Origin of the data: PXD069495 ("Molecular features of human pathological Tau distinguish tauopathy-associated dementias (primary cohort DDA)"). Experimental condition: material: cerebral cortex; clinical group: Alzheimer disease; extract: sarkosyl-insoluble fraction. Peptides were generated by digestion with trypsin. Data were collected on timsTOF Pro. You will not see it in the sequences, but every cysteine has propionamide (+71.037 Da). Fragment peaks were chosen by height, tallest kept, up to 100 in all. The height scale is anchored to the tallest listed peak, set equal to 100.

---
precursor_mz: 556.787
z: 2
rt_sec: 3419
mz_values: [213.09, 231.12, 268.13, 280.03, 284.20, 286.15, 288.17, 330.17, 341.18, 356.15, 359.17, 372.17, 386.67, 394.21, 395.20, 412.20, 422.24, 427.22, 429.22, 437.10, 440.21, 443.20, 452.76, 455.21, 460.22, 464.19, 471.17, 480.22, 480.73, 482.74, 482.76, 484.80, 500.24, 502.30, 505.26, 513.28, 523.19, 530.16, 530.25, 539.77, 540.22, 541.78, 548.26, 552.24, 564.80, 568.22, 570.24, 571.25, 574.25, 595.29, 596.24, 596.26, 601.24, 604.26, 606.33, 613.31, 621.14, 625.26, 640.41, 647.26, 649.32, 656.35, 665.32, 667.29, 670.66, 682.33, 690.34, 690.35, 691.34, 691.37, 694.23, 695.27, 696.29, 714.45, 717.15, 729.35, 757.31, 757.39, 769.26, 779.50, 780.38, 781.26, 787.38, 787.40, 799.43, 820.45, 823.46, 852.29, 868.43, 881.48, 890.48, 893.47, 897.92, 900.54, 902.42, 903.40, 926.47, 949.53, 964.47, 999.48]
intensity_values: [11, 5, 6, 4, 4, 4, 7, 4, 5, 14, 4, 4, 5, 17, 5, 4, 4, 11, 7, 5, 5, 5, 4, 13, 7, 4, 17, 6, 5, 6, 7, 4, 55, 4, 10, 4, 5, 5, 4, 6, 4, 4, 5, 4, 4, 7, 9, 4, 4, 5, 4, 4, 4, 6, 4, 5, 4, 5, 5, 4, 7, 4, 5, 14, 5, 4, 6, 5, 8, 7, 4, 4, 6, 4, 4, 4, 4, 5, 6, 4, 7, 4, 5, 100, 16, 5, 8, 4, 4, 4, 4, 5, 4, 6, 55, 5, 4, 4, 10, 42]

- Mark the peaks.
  {"int(PEE)": 356.15, "y6++": 394.21, "y7-NH3++": 443.20, "int(PEEV)": 455.21, "int(DPEE)": 471.17, "y8++": 500.24, "int(PDPEE)": 568.22, "int(PDPEEV)": 667.29, "y5": 690.35, "b7": 780.38, "y6": 787.40, "y7": 902.42, "y8": 999.48}

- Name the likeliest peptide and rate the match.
  1) IPDPEEVWK (0.98)

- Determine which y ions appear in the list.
  y5, y6, y7 and y8.